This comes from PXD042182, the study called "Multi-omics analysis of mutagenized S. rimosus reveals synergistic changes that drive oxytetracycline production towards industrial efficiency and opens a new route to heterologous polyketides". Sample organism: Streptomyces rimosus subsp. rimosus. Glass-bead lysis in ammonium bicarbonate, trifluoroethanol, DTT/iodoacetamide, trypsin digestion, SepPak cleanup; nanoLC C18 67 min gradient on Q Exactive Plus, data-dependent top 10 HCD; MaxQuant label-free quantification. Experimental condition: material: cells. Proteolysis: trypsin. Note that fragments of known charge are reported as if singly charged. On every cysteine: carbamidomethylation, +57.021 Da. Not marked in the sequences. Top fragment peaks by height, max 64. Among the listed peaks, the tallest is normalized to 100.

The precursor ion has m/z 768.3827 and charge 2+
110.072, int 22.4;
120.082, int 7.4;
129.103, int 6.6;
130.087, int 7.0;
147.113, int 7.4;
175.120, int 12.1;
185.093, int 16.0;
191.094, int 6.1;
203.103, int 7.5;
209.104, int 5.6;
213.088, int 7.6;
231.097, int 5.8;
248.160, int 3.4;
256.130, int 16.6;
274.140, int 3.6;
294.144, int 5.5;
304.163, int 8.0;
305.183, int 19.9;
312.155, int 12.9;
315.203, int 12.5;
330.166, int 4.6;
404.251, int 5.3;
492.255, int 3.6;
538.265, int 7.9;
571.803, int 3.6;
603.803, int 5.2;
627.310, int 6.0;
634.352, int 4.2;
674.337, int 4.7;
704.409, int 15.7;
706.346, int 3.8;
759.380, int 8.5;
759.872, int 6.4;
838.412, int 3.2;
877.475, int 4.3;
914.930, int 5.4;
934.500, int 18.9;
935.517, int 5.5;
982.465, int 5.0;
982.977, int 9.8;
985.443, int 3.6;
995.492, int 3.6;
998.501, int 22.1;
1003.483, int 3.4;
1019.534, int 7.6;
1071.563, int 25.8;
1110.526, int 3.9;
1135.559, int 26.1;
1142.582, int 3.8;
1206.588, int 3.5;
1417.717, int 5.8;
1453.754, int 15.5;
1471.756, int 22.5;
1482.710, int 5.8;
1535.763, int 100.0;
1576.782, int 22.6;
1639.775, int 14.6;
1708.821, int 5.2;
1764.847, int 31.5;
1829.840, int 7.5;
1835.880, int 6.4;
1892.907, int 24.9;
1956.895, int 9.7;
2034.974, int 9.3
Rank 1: ETVAHGGSVM(+15.99)FVGTK - high
Mods: oxidation on M10
Calculated mass: 1534.7450 Da
Precursor error: +3.8 ppm
Bonds covered: 10 of 14
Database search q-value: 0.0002
Organism: Streptomyces rimosus
Measured neutral mass: 1534.751 Da
Order not shown by the fragments: E1-T2, G6-V9
Assignments:
110.072	imm(H)
120.082	imm(F)
129.103	y1-H2O+
130.087	y1-NH3+
147.113	y1+
203.103	a2+
213.088	b2-H2O+
231.097	b2+
248.160	y2+
305.183	y3+
312.155	b3-H2O+
330.166	b3+
404.251	y4+
538.265	b5+
571.803	y12-CH4SO++
603.803	y12++
759.380	p-H2O++
759.872	p-NH3++
838.412	b9+
877.475	y9-CH4SO+
934.500	y10-CH4SO+
985.443	b10+
998.501	y10+
1071.563	y11-CH4SO+
1135.559	y11+
1206.588	y12+
1535.763	p+